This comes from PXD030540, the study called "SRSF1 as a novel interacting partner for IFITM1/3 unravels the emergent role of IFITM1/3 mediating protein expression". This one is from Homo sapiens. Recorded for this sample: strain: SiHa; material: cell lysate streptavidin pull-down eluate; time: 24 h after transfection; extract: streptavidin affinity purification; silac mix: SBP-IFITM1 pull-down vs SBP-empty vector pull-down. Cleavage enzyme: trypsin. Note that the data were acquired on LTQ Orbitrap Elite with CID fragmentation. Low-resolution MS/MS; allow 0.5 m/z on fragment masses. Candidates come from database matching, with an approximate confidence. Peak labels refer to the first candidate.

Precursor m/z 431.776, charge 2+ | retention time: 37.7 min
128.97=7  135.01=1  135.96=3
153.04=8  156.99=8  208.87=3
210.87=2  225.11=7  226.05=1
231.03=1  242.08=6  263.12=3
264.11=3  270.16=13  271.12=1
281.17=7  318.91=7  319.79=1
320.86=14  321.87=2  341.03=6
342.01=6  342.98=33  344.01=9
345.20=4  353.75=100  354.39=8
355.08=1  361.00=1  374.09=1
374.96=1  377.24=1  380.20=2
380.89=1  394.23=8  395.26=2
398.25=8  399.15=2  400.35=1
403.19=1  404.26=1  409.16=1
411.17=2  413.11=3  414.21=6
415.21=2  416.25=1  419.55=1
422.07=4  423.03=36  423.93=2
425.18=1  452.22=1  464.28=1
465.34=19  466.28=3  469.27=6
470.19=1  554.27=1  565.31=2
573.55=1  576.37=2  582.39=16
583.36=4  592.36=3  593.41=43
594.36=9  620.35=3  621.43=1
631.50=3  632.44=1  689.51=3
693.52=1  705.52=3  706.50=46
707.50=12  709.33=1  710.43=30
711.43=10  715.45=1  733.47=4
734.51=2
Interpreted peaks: 153.04 (y1 +K(+6)), 281.17 (y2 +Q), 394.23 (y3 +I), 465.34 (y4 +A), 593.41 (y5 +Q), 706.50 (y6 +I), 353.75 (y6++), 270.16 (b3 +GVI), 398.25 (b4 +Q), 469.27 (b5 +A), 582.39 (b6 +I), 710.43 (b7 +Q), 263.12 (y2-H2O), 264.11 (y2-NH3), 576.37 (y5-NH3), 689.51 (y6-NH3), 565.31 (b6-NH3), 423.03 (precursor-H2O++), 395.26 (y3 isotope), 399.15 (b4 isotope), 466.28 (y4 isotope), 470.19 (b5 isotope), 583.36 (b6 isotope), 594.36 (y5 isotope), 707.50 (y6 isotope), 711.43 (b7 isotope)
Putative IDs:
#1 GVIQAIQK(+6) - almost certain, 99%
Mods: a heavy SILAC label on K8 | Theoretical neutral mass: 861.5379 Da | Intensity explained: 67% | Bonds covered: 6 of 7 | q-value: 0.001 | Protein's organism: Homo sapiens | Measured neutral mass: 861.537 Da | Order not shown by the fragments: G1-V2